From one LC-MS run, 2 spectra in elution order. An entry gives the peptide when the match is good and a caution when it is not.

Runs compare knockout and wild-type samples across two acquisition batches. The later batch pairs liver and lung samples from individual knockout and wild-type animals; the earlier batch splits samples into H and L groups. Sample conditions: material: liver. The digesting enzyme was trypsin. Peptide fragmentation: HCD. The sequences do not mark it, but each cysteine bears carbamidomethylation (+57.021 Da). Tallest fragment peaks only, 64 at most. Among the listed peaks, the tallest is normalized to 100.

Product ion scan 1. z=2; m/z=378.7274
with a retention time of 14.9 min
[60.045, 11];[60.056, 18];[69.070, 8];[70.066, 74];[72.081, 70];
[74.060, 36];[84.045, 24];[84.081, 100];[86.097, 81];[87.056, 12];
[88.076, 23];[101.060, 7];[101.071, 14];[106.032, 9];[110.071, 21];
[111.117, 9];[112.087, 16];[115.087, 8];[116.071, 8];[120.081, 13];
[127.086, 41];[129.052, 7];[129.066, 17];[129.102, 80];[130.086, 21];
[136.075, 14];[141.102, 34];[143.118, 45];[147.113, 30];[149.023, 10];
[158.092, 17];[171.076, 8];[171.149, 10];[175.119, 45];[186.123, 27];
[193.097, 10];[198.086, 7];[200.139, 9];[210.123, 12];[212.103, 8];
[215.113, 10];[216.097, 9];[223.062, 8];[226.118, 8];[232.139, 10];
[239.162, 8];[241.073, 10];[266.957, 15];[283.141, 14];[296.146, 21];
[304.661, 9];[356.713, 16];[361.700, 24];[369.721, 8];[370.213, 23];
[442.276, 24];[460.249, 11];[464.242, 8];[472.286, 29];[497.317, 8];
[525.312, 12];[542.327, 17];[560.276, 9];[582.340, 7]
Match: no reliable match

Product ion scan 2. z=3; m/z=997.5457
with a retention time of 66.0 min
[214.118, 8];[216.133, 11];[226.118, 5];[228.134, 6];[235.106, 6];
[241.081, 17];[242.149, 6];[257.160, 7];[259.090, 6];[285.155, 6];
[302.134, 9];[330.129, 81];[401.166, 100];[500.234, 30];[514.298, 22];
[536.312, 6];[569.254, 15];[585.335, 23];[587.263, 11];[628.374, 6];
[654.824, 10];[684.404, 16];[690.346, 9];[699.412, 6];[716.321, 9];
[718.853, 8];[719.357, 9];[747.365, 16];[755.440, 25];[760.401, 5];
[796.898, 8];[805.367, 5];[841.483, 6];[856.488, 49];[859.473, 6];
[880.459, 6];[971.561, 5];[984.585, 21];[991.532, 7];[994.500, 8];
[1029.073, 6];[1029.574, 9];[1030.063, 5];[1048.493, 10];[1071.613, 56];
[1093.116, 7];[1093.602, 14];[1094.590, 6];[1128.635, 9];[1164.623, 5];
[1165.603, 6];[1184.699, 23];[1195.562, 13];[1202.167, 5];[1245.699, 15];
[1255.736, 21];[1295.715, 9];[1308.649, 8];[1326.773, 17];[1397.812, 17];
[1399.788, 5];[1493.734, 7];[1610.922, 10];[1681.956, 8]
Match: EVDIFALGLILAELLHTCFTESEKIK as its M+1 isotope
Certainty: very low, 35%
Other possibilities: SQQVEHVLMEGAKAAGAVLSAVVDSIRPK - very low, 15%
Another sequence also explains some of the peaks.
Ion assignments under the best match: [(991.532, "parent-NH3+++"), (1071.613, "b_10+"), (1184.699, "b_11+"), (1255.736, "b_12+")]